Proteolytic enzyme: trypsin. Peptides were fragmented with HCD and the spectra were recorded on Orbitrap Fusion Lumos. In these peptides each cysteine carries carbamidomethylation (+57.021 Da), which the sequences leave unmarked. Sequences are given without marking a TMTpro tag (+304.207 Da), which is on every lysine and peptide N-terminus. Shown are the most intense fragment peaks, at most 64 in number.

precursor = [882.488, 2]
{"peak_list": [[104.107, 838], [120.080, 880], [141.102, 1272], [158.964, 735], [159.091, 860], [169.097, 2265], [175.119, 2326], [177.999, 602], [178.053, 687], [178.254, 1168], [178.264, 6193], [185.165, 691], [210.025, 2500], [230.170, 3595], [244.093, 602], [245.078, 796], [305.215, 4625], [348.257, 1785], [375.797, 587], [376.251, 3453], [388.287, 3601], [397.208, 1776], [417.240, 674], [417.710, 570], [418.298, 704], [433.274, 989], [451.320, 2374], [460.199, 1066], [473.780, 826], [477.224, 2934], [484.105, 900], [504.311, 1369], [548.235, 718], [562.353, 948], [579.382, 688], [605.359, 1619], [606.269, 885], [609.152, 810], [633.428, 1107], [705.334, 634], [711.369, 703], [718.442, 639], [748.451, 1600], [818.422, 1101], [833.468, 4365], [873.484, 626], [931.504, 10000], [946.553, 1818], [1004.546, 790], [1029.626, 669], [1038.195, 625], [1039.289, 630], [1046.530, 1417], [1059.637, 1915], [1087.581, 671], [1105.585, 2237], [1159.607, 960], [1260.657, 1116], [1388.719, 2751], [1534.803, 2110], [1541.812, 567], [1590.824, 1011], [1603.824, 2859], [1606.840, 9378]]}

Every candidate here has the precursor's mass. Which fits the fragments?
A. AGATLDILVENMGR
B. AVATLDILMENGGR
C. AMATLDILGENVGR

Candidate A, AGATLDILVENMGR. Matched fragment ions of the b and y series: 18 for A, 3 for B and 3 for C.

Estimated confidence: confident, 99%
Peak assignments: {"y1": 175.119, "cleaved tag": 305.215, "a1": 348.257, "b1": 376.251, "b2": 433.274, "y4-NH3": 460.199, "y4": 477.224, "b3": 504.311, "b4": 605.359, "y5": 606.269, "y6": 705.334, "b5": 718.442, "y7": 818.422, "b6": 833.468, "precursor-H2O++": 873.484, "y8": 931.504, "b7": 946.553, "y9": 1046.530, "b8": 1059.637, "y10": 1159.607, "y11": 1260.657, "y13": 1388.719}